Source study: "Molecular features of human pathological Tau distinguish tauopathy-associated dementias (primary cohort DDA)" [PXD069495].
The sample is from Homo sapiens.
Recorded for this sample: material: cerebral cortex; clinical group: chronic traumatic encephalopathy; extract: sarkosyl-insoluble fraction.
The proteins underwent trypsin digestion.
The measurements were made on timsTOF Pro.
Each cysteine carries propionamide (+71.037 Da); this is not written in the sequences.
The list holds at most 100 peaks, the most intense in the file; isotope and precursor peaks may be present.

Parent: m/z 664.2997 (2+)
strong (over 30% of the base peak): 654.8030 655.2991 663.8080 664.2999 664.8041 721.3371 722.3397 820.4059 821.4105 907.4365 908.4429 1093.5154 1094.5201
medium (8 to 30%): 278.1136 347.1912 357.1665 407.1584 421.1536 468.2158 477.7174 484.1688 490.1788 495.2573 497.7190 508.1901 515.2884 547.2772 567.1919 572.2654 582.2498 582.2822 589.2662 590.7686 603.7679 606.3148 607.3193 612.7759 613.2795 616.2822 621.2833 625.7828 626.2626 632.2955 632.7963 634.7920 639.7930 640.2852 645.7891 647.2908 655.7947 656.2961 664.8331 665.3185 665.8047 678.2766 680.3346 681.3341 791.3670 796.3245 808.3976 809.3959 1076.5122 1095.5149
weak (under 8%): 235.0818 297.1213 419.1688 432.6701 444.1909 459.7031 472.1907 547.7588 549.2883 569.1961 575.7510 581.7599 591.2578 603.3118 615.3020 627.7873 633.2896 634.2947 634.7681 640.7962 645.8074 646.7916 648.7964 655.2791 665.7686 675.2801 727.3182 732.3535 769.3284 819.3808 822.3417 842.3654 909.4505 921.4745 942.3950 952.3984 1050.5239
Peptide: SM(+15.99)WSVN(+0.98)GDSISK
Probability: 0.98
Modified residues: oxidation on M2 and deamidation on N6; Monoisotopic mass: 1326.5762 Da; Error: +6.5 ppm; Intensity explained: 44%; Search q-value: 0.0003; Protein: Synaptojanin-1 (SYNJ1, O43426); Residues: 427-438; Taxon: Homo sapiens; Neutral mass: 1326.585 Da
Fragment matches: 549.2883 y5+, 606.3148 y6+ +G, 721.3371 y7+ +N(+0.98), 820.4059 y8+ +V, 907.4365 y9+ +S, 1093.5154 y10+ +W, 421.1536 b3+ +SM(+15.99)W, 508.1901 b4+ +S, 444.1909 b4-CH4SO+, 490.1788 b4-H2O+, 632.2955 prec-CH4SO++, 664.2999 prec++, 607.3193 y6+ iso1, 632.7963 prec-CH4SO++ iso1, 664.8041 prec++ iso1, 722.3397 y7+ iso1, 821.4105 y8+ iso1, 908.4429 y9+ iso1, 909.4505 y9+ iso2, 1094.5201 y10+ iso1, 1095.5149 y10+ iso2